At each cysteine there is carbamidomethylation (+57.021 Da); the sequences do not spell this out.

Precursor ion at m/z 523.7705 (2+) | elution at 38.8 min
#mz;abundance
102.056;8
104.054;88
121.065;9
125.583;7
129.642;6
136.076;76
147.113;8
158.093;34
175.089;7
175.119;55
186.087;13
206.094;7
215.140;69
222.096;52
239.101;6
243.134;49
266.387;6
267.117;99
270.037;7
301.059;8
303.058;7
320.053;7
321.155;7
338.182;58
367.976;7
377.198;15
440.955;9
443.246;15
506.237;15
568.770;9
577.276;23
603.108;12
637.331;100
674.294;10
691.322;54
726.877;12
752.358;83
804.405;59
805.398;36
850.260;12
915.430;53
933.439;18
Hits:
* IELNAEAMR (high)
Molecular formula: C43H75N13O15S | Monoisotopic mass: 1045.5226 Da | Backbone bonds with an ion: 7 of 8 | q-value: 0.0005 | Neutral mass: 1045.526 Da
Fragment ions: 102.056: imm E; 104.054: imm M; 158.093: y1-NH3; 175.119: y1; 186.087: internal NA; 215.140: a2; 243.134: b2; 377.198: y3; 506.237: y4; 577.276: y5; 674.294: y6-NH3; 691.322: y6; 804.405: y7; 915.430: y8-H2O; 933.439: y8

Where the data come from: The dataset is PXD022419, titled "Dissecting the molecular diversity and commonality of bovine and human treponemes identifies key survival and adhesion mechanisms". Experimental condition: material: cell pellet. The proteins underwent trypsin digestion. The measurements were made on Q Exactive.